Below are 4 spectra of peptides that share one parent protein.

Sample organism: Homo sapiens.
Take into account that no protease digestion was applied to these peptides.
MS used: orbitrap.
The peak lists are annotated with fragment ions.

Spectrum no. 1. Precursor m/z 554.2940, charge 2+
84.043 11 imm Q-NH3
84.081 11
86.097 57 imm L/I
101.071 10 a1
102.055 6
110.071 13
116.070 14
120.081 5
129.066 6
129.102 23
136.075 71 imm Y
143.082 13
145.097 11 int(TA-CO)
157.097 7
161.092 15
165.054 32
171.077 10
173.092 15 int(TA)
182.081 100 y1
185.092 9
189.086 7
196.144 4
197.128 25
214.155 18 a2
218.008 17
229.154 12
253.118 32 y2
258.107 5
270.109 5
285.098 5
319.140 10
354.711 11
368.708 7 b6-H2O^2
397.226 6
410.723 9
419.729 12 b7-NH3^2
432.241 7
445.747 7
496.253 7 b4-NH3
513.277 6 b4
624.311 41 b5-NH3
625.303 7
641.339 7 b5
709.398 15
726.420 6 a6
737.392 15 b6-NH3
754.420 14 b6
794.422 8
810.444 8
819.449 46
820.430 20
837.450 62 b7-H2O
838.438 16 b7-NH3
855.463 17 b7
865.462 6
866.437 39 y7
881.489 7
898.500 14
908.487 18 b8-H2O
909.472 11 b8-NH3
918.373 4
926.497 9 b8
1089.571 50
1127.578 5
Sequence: QIDRQLTAY
Chance of being right: 99%
Alternative assignments: none found

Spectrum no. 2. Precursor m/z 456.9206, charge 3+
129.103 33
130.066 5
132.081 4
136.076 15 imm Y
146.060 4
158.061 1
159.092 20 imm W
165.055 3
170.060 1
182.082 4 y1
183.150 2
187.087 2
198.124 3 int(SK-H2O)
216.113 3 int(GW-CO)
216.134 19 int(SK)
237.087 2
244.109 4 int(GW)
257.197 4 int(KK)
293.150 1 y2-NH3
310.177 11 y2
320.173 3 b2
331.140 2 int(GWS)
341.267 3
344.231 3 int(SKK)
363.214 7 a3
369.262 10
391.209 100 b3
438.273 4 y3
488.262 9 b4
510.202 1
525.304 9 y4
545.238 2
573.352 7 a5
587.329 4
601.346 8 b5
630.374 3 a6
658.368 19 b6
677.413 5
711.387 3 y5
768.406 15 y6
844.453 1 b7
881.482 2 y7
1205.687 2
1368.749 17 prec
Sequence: RYAPLGWSKKY
Chance of being right: 99%
Alternative assignments: none found

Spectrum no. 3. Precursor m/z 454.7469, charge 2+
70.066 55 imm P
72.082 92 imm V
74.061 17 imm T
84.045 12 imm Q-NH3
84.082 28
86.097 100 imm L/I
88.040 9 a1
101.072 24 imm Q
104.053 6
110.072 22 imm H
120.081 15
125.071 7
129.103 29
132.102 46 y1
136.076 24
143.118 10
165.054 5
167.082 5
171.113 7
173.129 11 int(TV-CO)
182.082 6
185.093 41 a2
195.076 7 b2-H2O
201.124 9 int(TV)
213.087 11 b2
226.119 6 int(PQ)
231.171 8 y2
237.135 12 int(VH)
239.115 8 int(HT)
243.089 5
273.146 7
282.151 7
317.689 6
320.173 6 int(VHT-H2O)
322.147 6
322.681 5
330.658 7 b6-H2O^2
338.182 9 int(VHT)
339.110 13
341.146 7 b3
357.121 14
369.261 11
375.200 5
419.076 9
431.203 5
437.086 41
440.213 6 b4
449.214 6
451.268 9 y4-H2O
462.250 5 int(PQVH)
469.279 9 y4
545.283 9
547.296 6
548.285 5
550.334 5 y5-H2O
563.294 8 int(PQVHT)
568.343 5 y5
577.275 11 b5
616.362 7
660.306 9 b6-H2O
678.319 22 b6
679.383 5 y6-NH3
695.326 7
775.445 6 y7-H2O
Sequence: DPQVHTVL
Chance of being right: 99%
Alternative assignments: none found

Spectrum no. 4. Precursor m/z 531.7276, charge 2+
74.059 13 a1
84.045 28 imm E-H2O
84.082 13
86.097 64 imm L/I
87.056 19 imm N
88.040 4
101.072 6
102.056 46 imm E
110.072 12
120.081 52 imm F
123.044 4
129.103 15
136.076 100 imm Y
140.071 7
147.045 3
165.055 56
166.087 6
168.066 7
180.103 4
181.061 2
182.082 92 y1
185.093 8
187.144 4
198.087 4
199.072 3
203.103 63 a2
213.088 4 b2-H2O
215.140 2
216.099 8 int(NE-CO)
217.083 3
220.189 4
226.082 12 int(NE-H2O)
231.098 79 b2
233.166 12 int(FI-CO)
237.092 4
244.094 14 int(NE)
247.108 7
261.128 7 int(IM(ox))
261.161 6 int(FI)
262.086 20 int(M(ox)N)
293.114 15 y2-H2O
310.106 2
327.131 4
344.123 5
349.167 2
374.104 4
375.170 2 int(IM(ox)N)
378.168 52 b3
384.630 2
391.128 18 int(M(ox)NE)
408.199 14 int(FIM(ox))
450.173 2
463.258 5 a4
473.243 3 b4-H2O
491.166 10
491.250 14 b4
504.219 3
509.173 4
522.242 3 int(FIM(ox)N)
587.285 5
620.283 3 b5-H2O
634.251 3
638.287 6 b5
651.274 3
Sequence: TEFIM(ox)NEY
Chance of being right: 99%
Alternative assignments: none found

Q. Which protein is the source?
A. Cytoplasmic dynein 1 heavy chain 1 (DYNC1H1, Q14204).